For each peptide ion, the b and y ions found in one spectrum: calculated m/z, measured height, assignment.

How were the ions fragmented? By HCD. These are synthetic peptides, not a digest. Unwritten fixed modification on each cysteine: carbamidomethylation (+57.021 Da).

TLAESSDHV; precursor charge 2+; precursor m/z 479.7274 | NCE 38
118.086 3 y1
215.139 73 b2
255.145 100 y2
286.176 8 b3
370.172 19 y3
457.204 18 y4
544.236 45 y5
673.279 21 y6
744.316 85 y7
857.400 3 y8

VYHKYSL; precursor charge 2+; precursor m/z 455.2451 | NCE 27
110.071 19 Imm-H
132.102 27 y1
219.134 15 y2
263.139 18 b2
324.179 64 y5^2
389.698 10 b6^2
400.198 15 b3
405.711 64 y6^2
510.292 35 y4
528.293 11 b4
647.351 100 y5
691.356 11 b5
810.414 25 y6

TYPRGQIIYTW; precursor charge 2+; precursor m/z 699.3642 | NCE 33
205.097 74 y1
265.118 32 b2
306.145 74 y2
408.722 6 b7^2
465.264 4 b8^2
469.208 5 y3
518.272 4 b4
597.319 2 b10^2
703.352 16 b6
816.436 54 b7
929.520 100 b8
1092.584 63 b9
1133.610 35 y9
1193.631 20 b10